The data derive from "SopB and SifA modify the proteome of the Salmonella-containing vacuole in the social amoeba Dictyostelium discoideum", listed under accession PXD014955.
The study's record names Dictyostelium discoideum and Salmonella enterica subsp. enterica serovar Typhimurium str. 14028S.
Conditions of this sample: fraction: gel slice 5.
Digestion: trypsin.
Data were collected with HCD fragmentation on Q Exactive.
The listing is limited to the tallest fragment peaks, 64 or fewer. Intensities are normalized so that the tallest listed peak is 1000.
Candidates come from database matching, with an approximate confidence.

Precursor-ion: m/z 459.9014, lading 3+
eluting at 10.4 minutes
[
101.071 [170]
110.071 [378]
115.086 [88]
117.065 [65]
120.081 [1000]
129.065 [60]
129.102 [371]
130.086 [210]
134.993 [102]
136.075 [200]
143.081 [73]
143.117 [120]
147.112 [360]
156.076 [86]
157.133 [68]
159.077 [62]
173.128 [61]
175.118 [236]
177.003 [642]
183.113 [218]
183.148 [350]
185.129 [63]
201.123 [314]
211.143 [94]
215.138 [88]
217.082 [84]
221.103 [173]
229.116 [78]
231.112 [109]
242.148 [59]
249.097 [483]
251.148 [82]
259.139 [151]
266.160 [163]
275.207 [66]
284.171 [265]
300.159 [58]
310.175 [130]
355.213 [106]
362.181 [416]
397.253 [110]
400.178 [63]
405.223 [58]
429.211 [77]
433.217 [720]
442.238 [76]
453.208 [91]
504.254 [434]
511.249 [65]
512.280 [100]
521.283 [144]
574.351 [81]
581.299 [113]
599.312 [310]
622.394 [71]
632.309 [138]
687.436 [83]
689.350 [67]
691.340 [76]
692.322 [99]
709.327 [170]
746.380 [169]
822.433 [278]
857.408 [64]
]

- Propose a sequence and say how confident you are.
  [-17.0265]-QHLAAQFSDIHK, very high

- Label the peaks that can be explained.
  101.071  imm Q
110.071  imm H
115.086  internal AA-CO
120.081  imm F
129.102  y(1)-H2O
130.086  y(1)-NH3
143.081  internal AA
147.112  y(1)
157.133  internal LA-CO
185.129  internal LA
201.123  internal DI-CO
221.103  a(2)
229.116  internal DI
249.097  b(2)
251.148  internal HL
266.160  y(2)-H2O
284.171  y(2)
300.159  y(5)++
362.181  b(3)
397.253  y(3)
405.223  a(4)
429.211  y(7)-NH3++
433.217  b(4)
453.208  internal SDIH
504.254  b(5)
512.280  y(4)
581.299  y(5)-H2O
599.312  y(5)
632.309  b(6)
689.350  prec++
746.380  y(6)
857.408  y(7)-NH3

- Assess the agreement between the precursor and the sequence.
  The theoretical m/z is 459.9018, which gives an error of -1.0 ppm.

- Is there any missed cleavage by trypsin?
  Missed cleavages: none.